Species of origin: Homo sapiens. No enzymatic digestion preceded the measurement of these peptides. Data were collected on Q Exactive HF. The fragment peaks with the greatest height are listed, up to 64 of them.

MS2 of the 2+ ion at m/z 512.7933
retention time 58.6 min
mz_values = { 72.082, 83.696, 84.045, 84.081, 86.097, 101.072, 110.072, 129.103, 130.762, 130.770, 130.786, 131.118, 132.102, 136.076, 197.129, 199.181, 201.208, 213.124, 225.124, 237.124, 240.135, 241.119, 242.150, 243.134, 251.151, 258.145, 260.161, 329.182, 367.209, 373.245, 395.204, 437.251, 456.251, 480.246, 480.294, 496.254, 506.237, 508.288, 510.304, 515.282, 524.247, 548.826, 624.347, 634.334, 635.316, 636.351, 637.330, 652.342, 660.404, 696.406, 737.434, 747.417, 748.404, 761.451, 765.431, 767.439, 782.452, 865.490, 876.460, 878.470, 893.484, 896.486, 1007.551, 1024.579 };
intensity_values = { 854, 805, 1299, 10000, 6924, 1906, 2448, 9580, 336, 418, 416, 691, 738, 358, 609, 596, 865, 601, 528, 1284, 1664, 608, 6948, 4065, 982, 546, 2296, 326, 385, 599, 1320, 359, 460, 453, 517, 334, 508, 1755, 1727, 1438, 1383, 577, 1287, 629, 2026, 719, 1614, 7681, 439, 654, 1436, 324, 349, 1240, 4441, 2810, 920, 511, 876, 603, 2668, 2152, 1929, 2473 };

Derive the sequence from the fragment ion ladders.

Converting the precursor at m/z 512.7933 (2+) to neutral mass gives 1023.572 Da.

y ladder, starting at 19.018 for water plus a proton, read from the C-terminus:
y1 132.102: +113.084 = L/I
y2 260.161: +128.059 = Q
y3 373.245: +113.084 = L/I
y4 510.304: +137.059 = H
y6 696.406: +186.102 = possibly S + V (order not shown)
y7 767.439: +71.033 = A
y8 896.486: +129.047 = E
From the end of the y ladder to the whole peptide (MH+): 128.09 = K

b ions read from the N-terminal end; the starting point is a proton (1.007):
b2 258.145: +257.138 = possibly E + K, or R + T (order not shown)
b3 329.182: +71.037 = A
b5 515.282: +186.100 = possibly S + V (order not shown)
b6 652.342: +137.060 = H
b7 765.431: +113.089 = L/I
b8 893.484: +128.053 = Q
From the last b ion to the whole peptide (MH+, less water): 113.08 = L/I

Combined: KEA[186.100]HLQL. These steps give only the mass of each gap. Each L may be isoleucine.

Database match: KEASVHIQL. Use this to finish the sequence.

- SV: calculated 186.100, observed 186.100
Total: 1023.571 Da calculated, 1023.572 Da from the precursor.

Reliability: 0.99
Labelled peaks:
mz,ion
132.102,y1
260.161,y2
373.245,y3
510.304,y4
696.406,y6
767.439,y7
896.486,y8
258.145,b2
329.182,b3
515.282,b5
652.342,b6
765.431,b7
893.484,b8
242.150,y2-18
243.134,y2-17
878.470,y8-18
240.135,b2-18
241.119,b2-17
634.334,b6-18
635.316,b6-17
747.417,b7-18
748.404,b7-17
876.460,b8-17
624.347,a6
737.434,a7
865.490,a8
1024.579,precursor
251.151,int(HI)
395.204,int(ASVH)
437.251,int(SVHI)
72.082,imm(V)
84.045,imm(E-18)
84.081,imm(K-17)
86.097,imm(L/I)
101.072,imm(Q)
110.072,imm(H)